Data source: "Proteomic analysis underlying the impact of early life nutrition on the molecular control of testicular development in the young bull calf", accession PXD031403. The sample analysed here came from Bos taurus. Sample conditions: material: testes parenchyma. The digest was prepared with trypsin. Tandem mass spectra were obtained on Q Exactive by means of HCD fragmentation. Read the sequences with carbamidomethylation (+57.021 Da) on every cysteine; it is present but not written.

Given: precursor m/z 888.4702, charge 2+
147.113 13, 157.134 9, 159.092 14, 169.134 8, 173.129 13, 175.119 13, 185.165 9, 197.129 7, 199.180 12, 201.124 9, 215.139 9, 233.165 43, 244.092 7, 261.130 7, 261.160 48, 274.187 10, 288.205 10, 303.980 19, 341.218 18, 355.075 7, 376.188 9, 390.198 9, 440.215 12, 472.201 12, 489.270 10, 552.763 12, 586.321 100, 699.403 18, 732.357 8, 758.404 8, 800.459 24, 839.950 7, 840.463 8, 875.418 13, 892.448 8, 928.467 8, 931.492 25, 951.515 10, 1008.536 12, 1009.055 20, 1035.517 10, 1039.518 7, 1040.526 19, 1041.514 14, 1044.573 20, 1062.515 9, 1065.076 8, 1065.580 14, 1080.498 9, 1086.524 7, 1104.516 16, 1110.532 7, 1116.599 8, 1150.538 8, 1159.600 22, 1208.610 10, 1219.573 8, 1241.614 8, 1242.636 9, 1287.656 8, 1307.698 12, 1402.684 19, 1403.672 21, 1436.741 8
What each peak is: 147.113 [y1 +K]; 390.198 [y3 +QD]; 586.321 [y5 +PV]; 699.403 [y6 +L]; 800.459 [y7 +T]; 931.492 [y8 +M]; 1044.573 [y9 +L]; 1159.600 [y10 +D]; 1402.684 [y12 +DQ]; 261.160 [b2 +LF]; 489.270 [b4 +LD]; 732.357 [b6 +QD]; 1287.656 [b11]; 233.165 [a2]; 169.134 [internal-PV-CO]; 197.129 [internal-PV]; 215.139 [internal-TL]; 244.092 [internal-DQ]; 376.188 [internal-FLD]; 440.215 [internal-PVQD]; 472.201 [internal-LDQD]
Proposed peptide: LFLDQDLMTLPVQDK
Certainty: confident
Alternatives: n/a
Modified residues: none; Calculated mass: 1774.9175 Da; Matched intensity: 48%; Cleavages seen: 12 of 14; From protein: Ferrochelatase, mitochondrial (FECH, P22600); Taxon: Bos taurus; Observed mass: 1774.926 Da